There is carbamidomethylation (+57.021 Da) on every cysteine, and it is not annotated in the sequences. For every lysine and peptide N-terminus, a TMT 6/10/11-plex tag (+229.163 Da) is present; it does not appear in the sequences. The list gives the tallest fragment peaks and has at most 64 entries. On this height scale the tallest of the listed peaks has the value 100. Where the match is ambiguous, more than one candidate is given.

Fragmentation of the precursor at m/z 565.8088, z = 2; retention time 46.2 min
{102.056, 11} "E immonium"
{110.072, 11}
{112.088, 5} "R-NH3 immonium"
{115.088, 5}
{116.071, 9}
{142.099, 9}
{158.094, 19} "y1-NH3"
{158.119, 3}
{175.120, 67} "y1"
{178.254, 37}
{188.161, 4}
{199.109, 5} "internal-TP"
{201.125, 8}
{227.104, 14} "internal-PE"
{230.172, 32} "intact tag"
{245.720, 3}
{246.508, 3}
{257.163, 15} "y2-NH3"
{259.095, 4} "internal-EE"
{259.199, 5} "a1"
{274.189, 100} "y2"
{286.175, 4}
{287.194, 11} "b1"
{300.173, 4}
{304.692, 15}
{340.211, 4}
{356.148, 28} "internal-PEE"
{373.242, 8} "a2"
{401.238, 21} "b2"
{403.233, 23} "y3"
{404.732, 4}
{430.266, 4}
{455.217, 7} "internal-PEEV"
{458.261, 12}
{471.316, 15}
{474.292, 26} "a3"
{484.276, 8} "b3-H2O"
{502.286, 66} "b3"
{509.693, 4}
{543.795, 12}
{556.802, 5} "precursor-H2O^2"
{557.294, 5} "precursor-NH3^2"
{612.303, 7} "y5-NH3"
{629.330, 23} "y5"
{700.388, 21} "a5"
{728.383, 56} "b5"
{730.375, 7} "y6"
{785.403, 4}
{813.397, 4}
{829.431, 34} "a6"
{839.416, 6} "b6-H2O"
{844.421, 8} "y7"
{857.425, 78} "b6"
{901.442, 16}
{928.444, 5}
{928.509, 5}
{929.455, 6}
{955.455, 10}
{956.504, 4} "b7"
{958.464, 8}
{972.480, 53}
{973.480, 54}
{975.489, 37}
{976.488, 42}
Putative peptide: GNTPEEVR 99%
Molecular formula: C44[13C]4H80N13[15N]O17
Calculated monoisotopic mass: 1129.5930 Da
Explained intensity: 64%
Backbone bonds with an ion: 6 of 7
Protein match: NADPH-dependent FMN reductase (Dhaf_2588, B8FVA6)
Protein positions: 157-164
Neutral mass: 1129.603 Da
Order not fixed by the main ion series: P4-E5

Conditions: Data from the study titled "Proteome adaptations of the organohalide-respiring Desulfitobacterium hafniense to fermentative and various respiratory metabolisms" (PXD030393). The sample derives from Desulfitobacterium hafniense DCB-2. Sample conditions: strain: DCB-2; material: cells; extract: OFF-Gel peptide fraction; fraction: 02. Proteolysis: trypsin. Mass spectrometer Orbitrap Fusion Lumos, fragmentation HCD.